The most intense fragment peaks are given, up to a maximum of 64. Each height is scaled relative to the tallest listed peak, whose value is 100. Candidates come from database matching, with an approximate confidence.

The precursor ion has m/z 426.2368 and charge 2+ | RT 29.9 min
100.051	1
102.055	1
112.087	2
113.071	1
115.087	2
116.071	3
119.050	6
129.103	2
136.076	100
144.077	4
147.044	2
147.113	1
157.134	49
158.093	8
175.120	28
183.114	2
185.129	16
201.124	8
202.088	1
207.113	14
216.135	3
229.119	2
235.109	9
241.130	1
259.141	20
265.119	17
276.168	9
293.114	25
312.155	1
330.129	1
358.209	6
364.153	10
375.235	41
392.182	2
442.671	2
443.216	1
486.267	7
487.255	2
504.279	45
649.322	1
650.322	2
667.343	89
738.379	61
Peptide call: LAYEVTR
Match confidence: almost certain
PTMs: none
Calculated mass: 850.4549 Da
Matched intensity: 94%
Bond coverage: 6 of 6
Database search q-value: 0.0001
Source protein: Tyrosine--tRNA ligase (tyrS, A0A0B7H1I0)
Residues: 291-297
Measured neutral mass: 850.459 Da
Assignments: {"102.055": "immonium E", "112.087": "immonium R-NH3", "136.076": "immonium Y", "157.134": "a(2)", "158.093": "y(1)-NH3", "175.120": "y(1)", "183.114": "VT-H2O internal", "185.129": "b(2)", "201.124": "VT internal", "207.113": "AY-CO internal", "229.119": "EV internal", "235.109": "AY internal", "259.141": "y(2)-NH3", "265.119": "YE-CO internal", "276.168": "y(2)", "293.114": "YE internal", "358.209": "y(3)-NH3", "364.153": "AYE internal", "375.235": "y(3)", "392.182": "YEV internal", "486.267": "y(4)-H2O", "487.255": "y(4)-NH3", "504.279": "y(4)", "650.322": "y(5)-NH3", "667.343": "y(5)", "738.379": "y(6)"}

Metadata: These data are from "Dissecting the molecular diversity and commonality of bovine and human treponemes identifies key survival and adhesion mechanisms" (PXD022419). Digested with trypsin. The instrument in this experiment was Q Exactive.